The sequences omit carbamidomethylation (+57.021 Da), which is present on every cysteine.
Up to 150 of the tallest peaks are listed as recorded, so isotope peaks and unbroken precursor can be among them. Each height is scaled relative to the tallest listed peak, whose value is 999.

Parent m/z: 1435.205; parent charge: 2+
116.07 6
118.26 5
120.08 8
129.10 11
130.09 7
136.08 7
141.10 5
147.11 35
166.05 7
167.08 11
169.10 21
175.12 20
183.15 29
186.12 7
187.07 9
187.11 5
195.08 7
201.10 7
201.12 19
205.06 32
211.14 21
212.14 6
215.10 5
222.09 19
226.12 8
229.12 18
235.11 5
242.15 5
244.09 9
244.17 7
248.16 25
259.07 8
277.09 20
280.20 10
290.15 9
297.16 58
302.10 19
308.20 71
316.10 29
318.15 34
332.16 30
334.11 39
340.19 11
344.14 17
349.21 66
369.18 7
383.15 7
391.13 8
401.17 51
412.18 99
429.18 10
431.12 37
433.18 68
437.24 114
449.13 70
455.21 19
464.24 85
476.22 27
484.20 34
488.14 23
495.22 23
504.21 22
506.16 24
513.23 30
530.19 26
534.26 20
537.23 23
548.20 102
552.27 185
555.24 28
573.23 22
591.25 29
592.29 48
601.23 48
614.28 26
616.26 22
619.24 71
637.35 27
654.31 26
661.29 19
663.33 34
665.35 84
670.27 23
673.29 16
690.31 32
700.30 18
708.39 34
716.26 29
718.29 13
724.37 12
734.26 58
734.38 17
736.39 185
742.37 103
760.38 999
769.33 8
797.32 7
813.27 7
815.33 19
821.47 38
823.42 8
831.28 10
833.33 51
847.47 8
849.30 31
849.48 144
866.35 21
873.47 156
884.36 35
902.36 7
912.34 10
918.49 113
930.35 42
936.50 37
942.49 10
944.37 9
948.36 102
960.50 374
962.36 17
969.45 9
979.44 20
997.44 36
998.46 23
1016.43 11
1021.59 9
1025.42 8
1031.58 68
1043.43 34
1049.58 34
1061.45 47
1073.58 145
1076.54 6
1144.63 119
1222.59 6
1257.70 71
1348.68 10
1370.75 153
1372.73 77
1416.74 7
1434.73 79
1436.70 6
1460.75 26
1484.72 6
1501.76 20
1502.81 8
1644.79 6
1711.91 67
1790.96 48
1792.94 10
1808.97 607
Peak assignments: y1 147.11, y2 248.16, y3 349.21, y4 464.24, y5 592.29, y6 663.33, y7 760.38, y8 873.47, y9 960.50, y10 1073.58, y11 1144.63, y12 1257.70, y13 1372.73, y16 1711.91, y17 1808.97, b2 215.10, b4 401.17, b5 548.20, b8 833.33, b9 948.36, b10 1061.45, y1-H2O 129.10, y1-NH3 130.09, y7-H2O 742.37, y9-H2O 942.49, y17-H2O 1790.96, b4-H2O 383.15, b5-CH4SO 484.20, b5-H2O 530.19, b7-CH4SO 654.31, b7-H2O 700.30, b8-H2O 815.33, b9-CH4SO 884.36, b9-H2O 930.35, b10-CH4SO 997.44, b10-H2O 1043.43, a2 187.11, int. PA-CO 141.10, int. PA 169.10, int. LP-CO 183.15, int. GE 187.07, int. IS 201.12, int. M(+15.99)G 205.06, int. LP 211.14, int. LD 229.12, int. QD 244.09, int. EM(+15.99)-H2O 259.07, int. EM(+15.99) 277.09, int. PAQ 297.16, int. N(+0.98)GE 302.10, int. LPP 308.20, int. GEM(+15.99)-H2O 316.10, int. M(+15.99)GL 318.15, int. GEM(+15.99) 334.11, int. PIE 340.19, int. LDD 344.14, int. GEM(+15.99)G 391.13, int. PAQD 412.18, int. M(+15.99)GLD 433.18, int. PPIE 437.24, int. N(+0.98)GEM(+15.99) 449.13, int. PAQDT 513.23, int. PPIED 552.27, int. PAQDTT 614.28, int. PPIEDL 665.35
First choice: VN(+0.98)GEM(+15.99)GLDDLPPIEDLAISLPAQDTTK, probability 95%
Formula: C123H201N29O47S | Backbone bonds with an ion: 20 of 26 | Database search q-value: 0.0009 | Protein: H/ACA ribonucleoprotein complex non-core subunit NAF1 (LOC118272235, A0A2H1WCT7) | Location: 145-171 | Protein's organism: Spodoptera frugiperda | Neutral mass: 2868.395 Da | Residues whose order the peaks leave open: V1-N2, G3-E4, G6-D8, P12-E14

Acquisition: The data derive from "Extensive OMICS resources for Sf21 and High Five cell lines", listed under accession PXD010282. Species in the dataset: Spodoptera frugiperda and Trichoplusia ni. The sample: strain: Sf21; material: cells; extract: tryptic peptides, high pH reversed-phase prefractionated; method: MaxQuant Andromeda peak list, HCD FTMS. enzyme=trypsin. Fragments with a clear isotope pattern were recalculated as singly charged ions.